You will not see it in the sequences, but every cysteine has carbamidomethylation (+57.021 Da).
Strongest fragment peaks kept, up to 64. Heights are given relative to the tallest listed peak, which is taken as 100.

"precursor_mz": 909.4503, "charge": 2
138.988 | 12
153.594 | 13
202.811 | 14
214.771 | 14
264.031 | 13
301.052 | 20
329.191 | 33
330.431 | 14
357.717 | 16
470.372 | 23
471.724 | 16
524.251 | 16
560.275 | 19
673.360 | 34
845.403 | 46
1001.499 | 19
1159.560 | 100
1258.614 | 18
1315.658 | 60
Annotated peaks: 329.191: y3, 560.275: b7, 673.360: y7, 845.403: y9, 1001.499: y11, 1159.560: y13, 1258.614: b15, 1315.658: y15
Candidate: ASGSSLGVGTGVGDISGSPGR [0.90]
Elemental formula: C73H124N24O30
Calculated monoisotopic mass: 1816.8915 Da
Precursor mass error: -3.0 ppm
Intensity explained: 66%
Bond coverage: 8 of 20
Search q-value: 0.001
Residues whose order the peaks leave open: A1-L6, G9-T10, G11-V12, G13-D14, S16-S18, P19-R21

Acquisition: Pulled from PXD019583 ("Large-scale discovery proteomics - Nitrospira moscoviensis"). Sampled organism(s): Nitrospira moscoviensis. Sample details: run type: fraction series; strain: M-1; genome: NZ_CP011801.1; material: cells; medium: NOB mineral salts medium with nitrite; setting: membrane bioreactor, steady state; extract: soluble protein fraction, high pH reversed-phase fractionated; fraction: high pH fraction 4. Protease: trypsin. Tandem mass spectra were obtained on Q Exactive.